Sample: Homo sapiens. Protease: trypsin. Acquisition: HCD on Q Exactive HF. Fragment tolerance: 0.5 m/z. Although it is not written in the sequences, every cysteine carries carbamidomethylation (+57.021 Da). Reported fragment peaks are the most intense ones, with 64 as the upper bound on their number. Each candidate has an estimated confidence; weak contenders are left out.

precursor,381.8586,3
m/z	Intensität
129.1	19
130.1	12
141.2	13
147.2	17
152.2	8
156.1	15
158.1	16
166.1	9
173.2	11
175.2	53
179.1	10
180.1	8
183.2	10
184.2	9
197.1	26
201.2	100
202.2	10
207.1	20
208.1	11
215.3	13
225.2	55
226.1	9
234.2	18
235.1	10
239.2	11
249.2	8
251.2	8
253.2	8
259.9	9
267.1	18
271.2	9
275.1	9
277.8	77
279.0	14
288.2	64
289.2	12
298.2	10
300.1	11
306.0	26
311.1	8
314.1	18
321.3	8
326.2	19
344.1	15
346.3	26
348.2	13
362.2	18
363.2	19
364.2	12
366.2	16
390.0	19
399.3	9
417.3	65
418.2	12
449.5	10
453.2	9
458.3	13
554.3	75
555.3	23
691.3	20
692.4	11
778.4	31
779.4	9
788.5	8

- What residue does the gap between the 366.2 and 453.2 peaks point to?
  That is a gap of 87.0, so it matches serine (S) (residue mass 87.0).

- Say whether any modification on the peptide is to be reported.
  None to report.

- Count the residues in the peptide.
  9 residues long.

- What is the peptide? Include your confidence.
  DLHSHHELR
Confidence in the match: firm

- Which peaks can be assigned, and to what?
  158.1 → y1-NH3
175.2 → y1
201.2 → a2
271.2 → y2-NH3
277.8 → y4++
288.2 → y2
346.3 → y5++
348.2 → b3-H2O
366.2 → b3
390.0 → y6++
399.3 → y3-H2O
417.3 → y3
418.2 → y3 13C
453.2 → b4
458.3 → y7++
554.3 → y4
555.3 → y4 13C
691.3 → y5
692.4 → y5 13C
778.4 → y6
779.4 → y6 13C

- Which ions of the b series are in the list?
  b3 and b4.

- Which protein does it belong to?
  Mothers against decapentaplegic homolog 3 (SMAD3, P84022), residues 96 to 104.

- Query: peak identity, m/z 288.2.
  m/z 288.2 = y2; the last 2 residues (LR), charge 1+.